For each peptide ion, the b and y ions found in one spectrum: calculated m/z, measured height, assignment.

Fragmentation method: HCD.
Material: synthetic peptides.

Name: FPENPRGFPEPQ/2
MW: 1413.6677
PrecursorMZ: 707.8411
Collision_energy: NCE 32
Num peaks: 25
147.076 13 y(1)+
244.129 100 y(2)+
245.128 12 b(2)+
374.171 3 b(3)+
399.698 1 b(7)++
464.238 1 y(8)++
470.225 4 y(4)+
473.233 2 b(8)++
488.214 3 b(4)+
521.759 1 b(9)++
586.280 6 b(10)++
617.293 1 y(5)+
634.307 10 y(11)++
634.807 7 b(11)++
741.368 2 b(6)+
798.389 11 b(7)+
830.416 1 y(7)+
927.468 14 y(8)+
945.458 11 b(8)+
1041.511 8 y(9)+
1042.510 6 b(9)+
1170.554 9 y(10)+
1171.553 49 b(10)+
1267.607 3 y(11)+
1268.606 2 b(11)+

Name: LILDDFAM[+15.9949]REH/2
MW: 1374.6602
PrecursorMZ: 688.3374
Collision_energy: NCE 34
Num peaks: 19
156.077 100 y(1)+
227.175 97 b(2)+
285.119 5 y(2)+
330.150 2 y(5)++
340.259 6 b(3)+
403.684 8 y(6)++
441.220 14 y(3)+
455.286 2 b(4)+
461.198 12 y(7)++
518.711 16 y(8)++
575.253 28 y(9)++
588.256 12 y(4)+
631.795 10 y(10)++
659.293 23 y(5)+
806.361 21 y(6)+
921.388 20 y(7)+
1036.415 33 y(8)+
1149.499 39 y(9)+
1220.598 3 b(10)+

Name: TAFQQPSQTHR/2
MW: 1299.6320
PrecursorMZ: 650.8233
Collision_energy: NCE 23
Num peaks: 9
175.119 8 y(1)+
320.160 10 b(3)+
448.219 14 b(4)+
564.781 38 y(9)++
576.278 35 b(5)+
600.299 10 y(10)++
725.369 100 y(6)+
853.427 22 y(7)+
981.486 10 y(8)+

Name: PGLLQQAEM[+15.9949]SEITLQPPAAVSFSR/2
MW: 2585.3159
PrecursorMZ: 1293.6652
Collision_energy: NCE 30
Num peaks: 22
155.081 1 b(2)+
175.119 2 y(1)+
262.151 2 y(2)+
268.166 7 b(3)+
381.250 2 b(4)+
496.251 7 y(4)+
509.308 6 b(5)+
595.320 2 y(5)+
637.367 5 b(6)+
666.357 2 y(6)+
708.404 5 b(7)+
834.447 5 y(8)+
837.446 7 b(8)+
931.500 100 y(9)+
1059.558 17 y(10)+
1172.642 7 y(11)+
1200.557 5 b(11)+
1273.690 14 y(12)+
1313.641 5 b(12)+
1386.774 5 y(13)+
1602.849 2 y(15)+
1655.831 3 b(15)+

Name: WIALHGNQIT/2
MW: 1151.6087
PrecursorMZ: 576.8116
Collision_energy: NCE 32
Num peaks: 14
120.066 28 y(1)+
233.150 10 y(2)+
300.171 22 b(2)+
371.208 8 b(3)+
396.711 22 b(7)++
460.741 16 b(8)++
669.331 8 y(6)+
678.372 6 b(6)+
782.416 3 y(7)+
792.415 21 b(7)+
853.453 31 y(8)+
920.474 100 b(8)+
966.537 9 y(9)+
1033.558 5 b(9)+

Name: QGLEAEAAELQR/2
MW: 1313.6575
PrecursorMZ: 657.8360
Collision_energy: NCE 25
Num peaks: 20
175.119 8 y(1)+
186.087 14 b(2)+
299.171 34 b(3)+
303.178 18 y(2)+
416.262 31 y(3)+
428.214 16 b(4)+
499.251 8 b(5)+
545.304 37 y(4)+
565.296 2 y(10)++
616.341 67 y(5)+
628.294 8 b(6)+
687.378 98 y(6)+
699.331 6 b(7)+
770.368 3 b(8)+
816.421 86 y(7)+
887.458 100 y(8)+
899.411 2 b(9)+
1016.501 67 y(9)+
1129.585 16 y(10)+
1186.606 15 y(11)+

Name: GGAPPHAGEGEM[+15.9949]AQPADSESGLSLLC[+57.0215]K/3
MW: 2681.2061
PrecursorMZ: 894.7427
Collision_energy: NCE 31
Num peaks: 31
115.050 2 b(2)+
147.113 6 y(1)+
186.087 11 b(3)+
283.140 9 b(4)+
307.143 37 y(2)+
420.228 22 y(3)+
480.712 10 b(11)++
517.252 9 b(6)+
533.312 13 y(4)+
554.230 47 b(12)++
588.289 15 b(7)+
589.748 22 b(13)++
620.344 29 y(5)+
653.778 9 b(14)++
688.840 52 y(13)++
702.304 2 b(15)++
733.428 7 y(6)+
737.823 2 b(16)++
774.353 13 b(9)+
790.449 16 y(7)+
831.374 4 b(10)+
877.481 30 y(8)+
960.417 28 b(11)+
1006.524 11 y(9)+
1093.556 22 y(10)+
1107.452 11 b(12)+
1178.490 21 b(13)+
1208.583 26 y(11)+
1279.620 14 y(12)+
1306.548 36 b(14)+
1376.673 100 y(13)+